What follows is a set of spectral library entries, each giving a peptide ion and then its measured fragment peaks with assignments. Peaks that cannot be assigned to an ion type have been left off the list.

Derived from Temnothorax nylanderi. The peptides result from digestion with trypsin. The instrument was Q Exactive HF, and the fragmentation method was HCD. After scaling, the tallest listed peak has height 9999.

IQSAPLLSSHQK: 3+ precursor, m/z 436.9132
mz 147.113 intensity 2562 y1+
mz 225.124 intensity 1421 b2-NH3+
mz 242.150 intensity 3209 b2+
mz 256.130 intensity 1048 internal SAP
mz 257.162 intensity 1487 y2-H2O+
mz 258.145 intensity 2344 y2-NH3+
mz 269.125 intensity 1412 internal QSA-H2O
mz 275.172 intensity 1975 y2+
mz 282.181 intensity 795 internal APL
mz 287.134 intensity 1164 internal QSA
mz 293.651 intensity 847 y5++
mz 311.173 intensity 977 b3-H2O+
mz 312.133 intensity 1074 internal SSH
mz 324.230 intensity 905 internal PLL
mz 382.212 intensity 2735 b4-H2O+
mz 400.220 intensity 2084 b4+
mz 412.235 intensity 2332 y3+
mz 440.190 intensity 1769 internal SSHQ
mz 455.262 intensity 6221 y8++
mz 499.259 intensity 2680 y4+
mz 586.295 intensity 9999 y5+
mz 682.359 intensity 852 y6-NH3+
mz 699.380 intensity 8499 y6+
mz 812.463 intensity 3219 y7+
mz 909.515 intensity 4142 y8+
Probability correct: 99%

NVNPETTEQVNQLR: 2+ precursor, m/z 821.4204
mz 175.119 intensity 1604 y1+
mz 186.124 intensity 6326 a2+
mz 197.093 intensity 1065 b2-NH3+
mz 199.109 intensity 1125 internal PE-CO
mz 212.103 intensity 771 internal NP
mz 214.119 intensity 5723 b2+
mz 227.103 intensity 1537 internal PE
mz 288.203 intensity 576 y2+
mz 310.146 intensity 473 b3-H2O+
mz 328.159 intensity 1752 b3+
mz 341.147 intensity 609 internal NPE
mz 440.215 intensity 484 internal VNPE
mz 458.224 intensity 917 internal TEQV
mz 513.284 intensity 589 y4-NH3+
mz 530.299 intensity 1857 y4+
mz 629.373 intensity 1237 y5+
mz 648.834 intensity 718 y11-H2O++
mz 649.331 intensity 881 y11-NH3++
mz 657.839 intensity 1805 y11++
mz 757.437 intensity 1904 y6+
mz 886.475 intensity 1537 y7+
mz 987.520 intensity 2761 y8+
mz 1088.578 intensity 3437 y9+
mz 1199.590 intensity 487 y10-H2O+
mz 1217.617 intensity 1222 y10+
mz 1297.654 intensity 539 y11-NH3+
mz 1314.668 intensity 9999 y11+
mz 1411.663 intensity 627 y12-NH3+
mz 1428.720 intensity 1863 y12+
mz 1429.734 intensity 1951 y12+ isotope
Probability correct: 90%

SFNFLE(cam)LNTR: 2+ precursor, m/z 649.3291
mz 175.120 intensity 1720 y1+
mz 207.113 intensity 9999 a2+
mz 234.123 intensity 2573 internal FN-CO
mz 235.109 intensity 3559 b2+
mz 262.118 intensity 1095 internal FN
mz 390.210 intensity 1440 y3+
mz 503.296 intensity 2496 y4+
mz 689.362 intensity 4318 y5+
mz 802.447 intensity 6757 y6+
mz 949.512 intensity 4128 y7+
mz 1063.563 intensity 2722 y8+
Probability correct: 90%

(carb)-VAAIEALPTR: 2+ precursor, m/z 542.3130
mz 115.087 intensity 4262 a1+
mz 143.082 intensity 4272 b1+
mz 157.134 intensity 1136 internal AI-CO
mz 171.114 intensity 1118 internal PT-CO
mz 175.119 intensity 1402 y1+
mz 181.098 intensity 683 internal PT-H2O
mz 183.149 intensity 4221 internal LP-CO
mz 185.129 intensity 918 internal AI
mz 186.125 intensity 1019 a2+
mz 199.109 intensity 421 internal PT
mz 211.144 intensity 3415 internal LP
mz 214.119 intensity 9999 b2+
mz 243.134 intensity 843 internal IE
mz 285.156 intensity 6235 b3+
mz 314.173 intensity 865 internal AIE
mz 356.194 intensity 2023 y3-NH3+
mz 373.219 intensity 3501 y3+
mz 385.208 intensity 417 internal AAIE
mz 398.240 intensity 1056 b4+
mz 486.305 intensity 1628 y4+
mz 527.281 intensity 446 b5+
mz 557.341 intensity 4343 y5+
mz 668.368 intensity 655 y6-H2O+
mz 686.384 intensity 8319 y6+
mz 799.468 intensity 4558 y7+
mz 870.505 intensity 2021 y8+
mz 941.542 intensity 3403 y9+
Probability correct: 90%